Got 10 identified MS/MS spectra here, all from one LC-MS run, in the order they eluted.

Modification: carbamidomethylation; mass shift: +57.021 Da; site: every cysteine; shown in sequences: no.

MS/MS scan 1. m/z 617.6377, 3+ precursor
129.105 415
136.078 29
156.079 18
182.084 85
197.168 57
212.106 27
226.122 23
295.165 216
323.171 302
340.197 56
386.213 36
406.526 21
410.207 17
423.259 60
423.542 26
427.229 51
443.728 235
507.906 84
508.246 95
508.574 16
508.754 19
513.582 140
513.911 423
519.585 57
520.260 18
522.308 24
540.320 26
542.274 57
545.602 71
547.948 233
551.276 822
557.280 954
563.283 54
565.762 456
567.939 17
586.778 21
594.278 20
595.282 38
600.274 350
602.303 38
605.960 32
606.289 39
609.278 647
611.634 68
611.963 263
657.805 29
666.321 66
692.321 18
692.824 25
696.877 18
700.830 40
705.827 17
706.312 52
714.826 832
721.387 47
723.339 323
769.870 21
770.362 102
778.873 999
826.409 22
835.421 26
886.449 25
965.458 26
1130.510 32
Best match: SRKRNEDEDSPNKLY
Assignment confidence: almost certain, 99%
Calculated monoisotopic mass: 1849.8919 Da
Order not fixed by the main ion series: S1-E6
Annotation: y(2) = 295.165, int PNK = 340.197, b(6)(2+) = 386.213, y(3) = 423.259, int SPNK = 427.229, b(7)(2+) = 443.728, b(8)(2+) = 508.246, b(9)(2+) = 565.762, b(10)-H2O(2+) = 600.274, b(10)(2+) = 609.278, parent-H2O(3+) = 611.634, parent-NH3(3+) = 611.963, b(11)(2+) = 657.805, b(12)-H2O(2+) = 705.827, b(12)-NH3(2+) = 706.312, b(12)(2+) = 714.826, y(6) = 721.387, b(13)-H2O(2+) = 769.870, b(13)-NH3(2+) = 770.362, b(13)(2+) = 778.873, b(14)-H2O(2+) = 826.409, b(14)(2+) = 835.421, b(7) = 886.449, y(8) = 965.458, b(9) = 1130.510

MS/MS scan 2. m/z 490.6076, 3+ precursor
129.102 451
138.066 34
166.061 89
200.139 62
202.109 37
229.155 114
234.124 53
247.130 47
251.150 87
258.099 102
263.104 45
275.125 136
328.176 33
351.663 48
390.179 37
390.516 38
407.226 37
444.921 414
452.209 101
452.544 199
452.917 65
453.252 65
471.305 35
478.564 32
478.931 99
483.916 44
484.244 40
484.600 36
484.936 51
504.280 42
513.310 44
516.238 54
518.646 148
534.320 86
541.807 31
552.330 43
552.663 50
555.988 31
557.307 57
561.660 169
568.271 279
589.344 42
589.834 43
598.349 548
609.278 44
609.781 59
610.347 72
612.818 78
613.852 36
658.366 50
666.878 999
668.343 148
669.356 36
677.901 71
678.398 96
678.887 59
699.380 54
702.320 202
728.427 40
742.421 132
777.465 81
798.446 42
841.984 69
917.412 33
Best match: HHQLRVGERQPL
Assignment confidence: almost certain, 99%
Calculated monoisotopic mass: 1468.8011 Da
Order not fixed by the main ion series: L4-R5, G7-E8, P11-L12
Annotation: b(2)(2+) = 138.066, y(2) = 229.155, a(2) = 247.130, b(2) = 275.125, b(5)-NH3(2+) = 328.176, y(11)(3+) = 444.921, parent-H2O(3+) = 484.600, parent-NH3(3+) = 484.936, y(4) = 513.310, y(9)(2+) = 534.320, b(9)(2+) = 557.307, y(10)-H2O(2+) = 589.344, y(10)-NH3(2+) = 589.834, y(10)(2+) = 598.349, b(10)-NH3(2+) = 612.818, y(11)-NH3(2+) = 658.366, y(11)(2+) = 666.878, y(6) = 699.380, y(7) = 798.446

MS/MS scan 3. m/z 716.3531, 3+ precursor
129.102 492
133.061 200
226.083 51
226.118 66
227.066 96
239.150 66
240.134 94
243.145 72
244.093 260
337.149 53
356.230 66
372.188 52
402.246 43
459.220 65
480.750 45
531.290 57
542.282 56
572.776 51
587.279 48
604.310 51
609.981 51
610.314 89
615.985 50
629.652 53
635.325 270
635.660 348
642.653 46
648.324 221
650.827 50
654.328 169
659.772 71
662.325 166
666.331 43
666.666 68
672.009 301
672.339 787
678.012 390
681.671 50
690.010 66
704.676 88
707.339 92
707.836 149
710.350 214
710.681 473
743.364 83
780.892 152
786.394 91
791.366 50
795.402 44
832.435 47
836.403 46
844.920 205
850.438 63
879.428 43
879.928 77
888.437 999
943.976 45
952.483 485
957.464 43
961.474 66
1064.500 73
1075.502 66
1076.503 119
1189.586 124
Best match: DQKSQKPRDSSVEVRSDW
Assignment confidence: highly likely, 90%
Calculated monoisotopic mass: 2146.0403 Da
Order not fixed by the main ion series: K6-D9, S10-V12, V14-W18
Annotation: b(2)-H2O = 226.083, b(2)-NH3 = 227.066, b(2) = 244.093, b(3) = 372.188, b(4) = 459.220, b(9)(2+) = 542.282, b(5) = 587.279, y(16)(3+) = 635.325, y(16)(3+) 13C = 635.660, y(5) = 662.325, y(17)(3+) = 678.012, y(12)-H2O(2+) = 707.836, parent-H2O(3+) = 710.350, parent-NH3(3+) = 710.681, b(13)(2+) = 743.364, y(13)(2+) = 780.892, y(6) = 791.366, b(7)-NH3 = 795.402, y(14)-NH3(2+) = 836.403, y(14)(2+) = 844.920, y(15)-H2O(2+) = 879.428, y(15)-NH3(2+) = 879.928, y(15)(2+) = 888.437, y(16)-NH3(2+) = 943.976, y(16)(2+) = 952.483, y(9) = 1064.500

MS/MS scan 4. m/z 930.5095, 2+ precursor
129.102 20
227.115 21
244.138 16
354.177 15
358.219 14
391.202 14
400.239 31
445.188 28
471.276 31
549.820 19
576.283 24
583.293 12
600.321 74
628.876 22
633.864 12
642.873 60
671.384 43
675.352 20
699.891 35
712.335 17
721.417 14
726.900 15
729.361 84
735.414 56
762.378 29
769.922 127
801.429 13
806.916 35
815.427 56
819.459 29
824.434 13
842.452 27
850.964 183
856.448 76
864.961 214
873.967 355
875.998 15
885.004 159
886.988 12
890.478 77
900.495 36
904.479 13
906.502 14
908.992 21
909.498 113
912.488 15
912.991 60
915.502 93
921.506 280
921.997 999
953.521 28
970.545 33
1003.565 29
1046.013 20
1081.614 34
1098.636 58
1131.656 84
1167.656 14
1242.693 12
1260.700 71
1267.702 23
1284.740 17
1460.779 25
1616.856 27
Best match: SRRAEEKIKSVGGACVL
Assignment confidence: almost certain, 99%
Calculated monoisotopic mass: 1859.0047 Da
Order not fixed by the main ion series: none
Annotation: b(2)-NH3 = 227.115, b(2) = 244.138, y(3) = 391.202, b(3) = 400.239, b(4) = 471.276, b(9)(2+) = 549.820, y(6) = 576.283, b(5)-NH3 = 583.293, b(5) = 600.321, b(11)-H2O(2+) = 633.864, b(11)(2+) = 642.873, b(12)(2+) = 671.384, y(7) = 675.352, b(13)(2+) = 699.891, b(6)-NH3 = 712.335, b(14)-NH3(2+) = 726.900, b(6) = 729.361, b(14)(2+) = 735.414, y(8) = 762.378, b(15)-NH3(2+) = 806.916, b(15)(2+) = 815.427, b(16)-NH3(2+) = 856.448, b(16)(2+) = 864.961, y(16)(2+) = 886.988, y(9) = 890.478, parent-H2O(2+) = 921.506, parent-NH3(2+) = 921.997, b(8)-NH3 = 953.521, b(8) = 970.545, y(10) = 1003.565, b(9)-NH3 = 1081.614, b(9) = 1098.636, y(11) = 1131.656, b(10)-H2O = 1167.656, y(12)-H2O = 1242.693, y(12) = 1260.700, b(11)-NH3 = 1267.702, b(11) = 1284.740, y(14) = 1460.779, y(15) = 1616.856

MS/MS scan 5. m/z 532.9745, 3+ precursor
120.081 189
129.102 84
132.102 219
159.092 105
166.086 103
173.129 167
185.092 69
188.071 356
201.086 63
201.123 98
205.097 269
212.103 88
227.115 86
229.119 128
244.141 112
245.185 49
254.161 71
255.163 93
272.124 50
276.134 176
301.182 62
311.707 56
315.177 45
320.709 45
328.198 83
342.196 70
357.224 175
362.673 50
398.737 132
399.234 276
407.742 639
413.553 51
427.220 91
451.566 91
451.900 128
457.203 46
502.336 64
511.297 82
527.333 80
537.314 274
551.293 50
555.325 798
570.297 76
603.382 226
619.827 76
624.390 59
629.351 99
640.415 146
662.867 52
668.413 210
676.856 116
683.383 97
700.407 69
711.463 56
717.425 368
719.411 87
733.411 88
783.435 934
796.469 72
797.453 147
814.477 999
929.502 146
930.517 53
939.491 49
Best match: SRLPTIDPNTRTLL
Assignment confidence: almost certain, 99%
Calculated monoisotopic mass: 1595.8995 Da
Order not fixed by the main ion series: S1-R2, P4-T5, R11-T12
Annotation: y(1) = 132.102, int ID-CO = 201.123, int PN = 212.103, b(2)-NH3 = 227.115, int ID = 229.119, b(2) = 244.141, y(2) = 245.185, b(3) = 357.224, y(7)-H2O(2+) = 398.737, y(7)(2+) = 407.742, int PTID = 427.220, y(4) = 502.336, a(5) = 527.333, b(5)-H2O = 537.314, b(5) = 555.325, int PNTRT = 570.297, y(5) = 603.382, a(6) = 640.415, b(6) = 668.413, int PNTRTL = 683.383, y(6) = 717.425, b(13)(2+) = 733.411, b(7) = 783.435, y(7)-H2O = 796.469, y(7)-NH3 = 797.453, y(7) = 814.477, y(8) = 929.502

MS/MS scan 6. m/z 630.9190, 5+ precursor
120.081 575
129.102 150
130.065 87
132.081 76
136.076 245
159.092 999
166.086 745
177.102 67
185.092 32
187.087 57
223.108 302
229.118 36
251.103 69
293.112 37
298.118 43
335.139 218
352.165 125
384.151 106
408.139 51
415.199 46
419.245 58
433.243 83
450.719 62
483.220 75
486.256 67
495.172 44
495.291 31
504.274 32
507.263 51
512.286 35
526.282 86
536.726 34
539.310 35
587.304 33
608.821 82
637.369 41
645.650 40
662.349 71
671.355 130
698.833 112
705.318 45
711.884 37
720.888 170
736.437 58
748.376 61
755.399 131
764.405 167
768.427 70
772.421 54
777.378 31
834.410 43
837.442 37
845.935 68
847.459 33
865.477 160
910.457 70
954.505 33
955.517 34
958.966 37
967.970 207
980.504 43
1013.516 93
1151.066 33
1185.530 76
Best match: LDKETGKPKGDATVSYEDPPTAKAAVEWF
Assignment confidence: highly likely, 90%
Calculated monoisotopic mass: 3149.5557 Da
Order not fixed by the main ion series: L1-D2, K3-E4, G6-K7, P8-T13, P19-A22, K23-E27
Annotation: imm(F) = 120.081, imm(Y) = 136.076, imm(W) = 159.092, y(1) = 166.086, int SY-CO = 223.108, b(2) = 229.118, int SY = 251.103, int YE = 293.112, y(2) = 352.165, int YED = 408.139, int VEW = 415.199, b(4) = 486.256, int SYED = 495.172, int PPTAK = 495.291, b(5) = 587.304, y(11)(2+) = 608.821, b(18)(3+) = 645.650, b(13)-H2O(2+) = 662.349, b(13)(2+) = 671.355, b(14)-H2O(2+) = 711.884, b(14)(2+) = 720.888, b(7)-NH3 = 755.399, b(15)(2+) = 764.405, b(7) = 772.421, b(16)(2+) = 845.935, b(17)(2+) = 910.457, b(18)-H2O(2+) = 958.966, b(18)(2+) = 967.970, b(22)(2+) = 1151.066

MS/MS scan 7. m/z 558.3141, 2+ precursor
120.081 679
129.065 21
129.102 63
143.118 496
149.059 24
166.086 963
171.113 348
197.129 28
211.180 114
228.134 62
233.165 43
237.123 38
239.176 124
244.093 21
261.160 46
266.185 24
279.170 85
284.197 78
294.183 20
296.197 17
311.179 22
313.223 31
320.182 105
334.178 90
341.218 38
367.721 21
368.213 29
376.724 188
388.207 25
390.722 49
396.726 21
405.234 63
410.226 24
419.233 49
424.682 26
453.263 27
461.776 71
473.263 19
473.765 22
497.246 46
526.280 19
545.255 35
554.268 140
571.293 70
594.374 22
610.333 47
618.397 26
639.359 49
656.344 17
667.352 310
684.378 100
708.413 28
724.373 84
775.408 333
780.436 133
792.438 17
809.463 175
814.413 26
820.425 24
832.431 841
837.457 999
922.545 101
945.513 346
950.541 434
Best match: GLLGPRNELF
Assignment confidence: almost certain, 99%
Calculated monoisotopic mass: 1114.6135 Da
Order not fixed by the main ion series: G1-L2, P5-R6
Annotation: imm(F) = 120.081, a(2) = 143.118, y(1) = 166.086, b(2) = 171.113, int NE = 244.093, y(2)-H2O = 261.160, b(3)-H2O = 266.185, y(2) = 279.170, b(3) = 284.197, a(4) = 313.223, b(4) = 341.218, y(6)(2+) = 388.207, b(8)-H2O(2+) = 410.226, b(8)(2+) = 419.233, y(8)(2+) = 473.263, y(8)(2+) 13C = 473.765, int PRNE = 497.246, b(6) = 594.374, int PRNEL = 610.333, b(7) = 708.413, y(6) = 775.408, a(8) = 809.463, y(7)-H2O = 814.413, b(8)-NH3 = 820.425, y(7) = 832.431, b(8) = 837.457, a(9) = 922.545, y(8) = 945.513, b(9) = 950.541

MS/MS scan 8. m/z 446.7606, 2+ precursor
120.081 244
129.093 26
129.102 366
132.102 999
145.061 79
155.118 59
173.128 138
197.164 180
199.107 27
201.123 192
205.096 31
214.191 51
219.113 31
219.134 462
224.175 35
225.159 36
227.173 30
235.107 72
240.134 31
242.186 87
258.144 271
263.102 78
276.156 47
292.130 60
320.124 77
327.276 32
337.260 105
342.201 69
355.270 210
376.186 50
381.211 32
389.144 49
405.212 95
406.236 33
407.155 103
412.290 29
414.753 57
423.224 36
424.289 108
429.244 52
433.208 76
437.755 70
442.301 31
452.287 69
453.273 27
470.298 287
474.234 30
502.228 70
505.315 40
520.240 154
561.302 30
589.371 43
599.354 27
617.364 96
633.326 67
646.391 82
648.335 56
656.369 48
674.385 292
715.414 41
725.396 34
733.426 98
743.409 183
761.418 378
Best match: KLLDFGSL
Assignment confidence: almost certain, 99%
Calculated monoisotopic mass: 891.5066 Da
Order not fixed by the main ion series: K1-L2
Annotation: imm(F) = 120.081, y(1) = 132.102, int GS = 145.061, y(2)-H2O = 201.123, int FG = 205.096, a(2) = 214.191, y(2) = 219.134, b(2)-H2O = 224.175, b(2)-NH3 = 225.159, int LL = 227.173, int DF-CO = 235.107, b(2) = 242.186, y(3)-H2O = 258.144, int DF = 263.102, y(3) = 276.156, int FGS = 292.130, int DFG = 320.124, a(3) = 327.276, b(3)-H2O = 337.260, int LLD = 342.201, b(3) = 355.270, int LDF = 376.186, b(7)(2+) = 381.211, y(4)-H2O = 405.212, int DFGS = 407.155, y(4) = 423.224, int LDFG = 433.208, parent-H2O(2+) = 437.755, a(4) = 442.301, b(4)-H2O = 452.287, b(4)-NH3 = 453.273, b(4) = 470.298, y(5)-H2O = 520.240, a(5) = 589.371, b(5)-H2O = 599.354, b(5) = 617.364, y(6)-H2O = 633.326, a(6) = 646.391, b(6) = 674.385, a(7) = 733.426, b(7)-H2O = 743.409, b(7) = 761.418

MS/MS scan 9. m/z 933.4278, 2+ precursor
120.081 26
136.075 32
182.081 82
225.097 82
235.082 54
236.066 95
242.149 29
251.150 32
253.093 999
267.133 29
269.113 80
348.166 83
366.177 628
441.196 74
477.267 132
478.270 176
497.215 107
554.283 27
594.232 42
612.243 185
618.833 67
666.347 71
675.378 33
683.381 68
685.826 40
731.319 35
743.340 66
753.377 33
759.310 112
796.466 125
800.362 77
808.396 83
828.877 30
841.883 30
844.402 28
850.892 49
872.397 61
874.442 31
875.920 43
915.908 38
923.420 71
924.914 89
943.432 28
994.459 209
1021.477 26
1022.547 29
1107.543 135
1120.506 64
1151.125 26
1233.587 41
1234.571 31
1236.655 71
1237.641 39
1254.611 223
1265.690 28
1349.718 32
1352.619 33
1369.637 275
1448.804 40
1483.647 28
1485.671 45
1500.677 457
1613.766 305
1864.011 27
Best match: DHLMDFLADRGVDNTF
Assignment confidence: almost certain, 99%
Calculated monoisotopic mass: 1864.8414 Da
Order not fixed by the main ion series: R10-V12
Annotation: imm(F) = 120.081, a(2) = 225.097, b(2)-H2O = 235.082, int HL = 251.150, b(2) = 253.093, y(2) = 267.133, b(3)-H2O = 348.166, b(3) = 366.177, b(4) = 497.215, b(5)-H2O = 594.232, b(5) = 612.243, b(12)(2+) = 685.826, a(6) = 731.319, b(13)(2+) = 743.340, b(6) = 759.310, b(14)(2+) = 800.362, y(7) = 808.396, b(15)-H2O(2+) = 841.883, a(7) = 844.402, b(15)(2+) = 850.892, b(7) = 872.397, y(15)(2+) = 875.920, y(8) = 923.420, parent-NH3(2+) = 924.914, b(8) = 943.432, y(9) = 994.459, y(10) = 1107.543, y(11) = 1254.611, y(12) = 1369.637, y(13)-NH3 = 1483.647, b(13) = 1485.671, y(13) = 1500.677, y(14) = 1613.766

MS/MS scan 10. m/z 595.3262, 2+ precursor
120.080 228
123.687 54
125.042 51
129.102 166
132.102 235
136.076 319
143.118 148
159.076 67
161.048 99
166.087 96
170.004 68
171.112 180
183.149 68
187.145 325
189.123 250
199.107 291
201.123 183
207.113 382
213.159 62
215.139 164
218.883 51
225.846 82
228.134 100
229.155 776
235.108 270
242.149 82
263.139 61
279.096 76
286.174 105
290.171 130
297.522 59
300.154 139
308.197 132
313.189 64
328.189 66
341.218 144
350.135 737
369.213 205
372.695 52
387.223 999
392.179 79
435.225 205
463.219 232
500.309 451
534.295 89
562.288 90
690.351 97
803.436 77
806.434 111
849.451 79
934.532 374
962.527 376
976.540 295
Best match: AYDIVQLPTGL
Assignment confidence: almost certain, 99%
Calculated monoisotopic mass: 1188.6390 Da
Order not fixed by the main ion series: A1-Y2
Annotation: y(1) = 132.102, imm(Y) = 136.076, int TG = 159.076, y(2)-H2O = 171.112, y(2) = 189.123, int PT = 199.107, a(2) = 207.113, int IV = 213.159, int VQ = 228.134, b(2) = 235.108, int QL = 242.149, int YD = 279.096, y(3) = 290.171, int DIV = 328.189, int IVQ = 341.218, b(3) = 350.135, y(4)-H2O = 369.213, y(4) = 387.223, int YDI = 392.179, a(4) = 435.225, b(4) = 463.219, y(5) = 500.309, a(5) = 534.295, b(5) = 562.288, b(6) = 690.351, b(7) = 803.436

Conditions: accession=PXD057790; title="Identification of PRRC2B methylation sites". Biological source: Homo sapiens. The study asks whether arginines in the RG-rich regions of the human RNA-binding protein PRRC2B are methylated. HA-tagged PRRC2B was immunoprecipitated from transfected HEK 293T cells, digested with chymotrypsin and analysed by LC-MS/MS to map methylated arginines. Sample conditions: strain: HEK 293T; extract: chymotrypsin digest. Peptides were generated by digestion with chymotrypsin. Fragmentation by HCD; spectra measured on Q Exactive.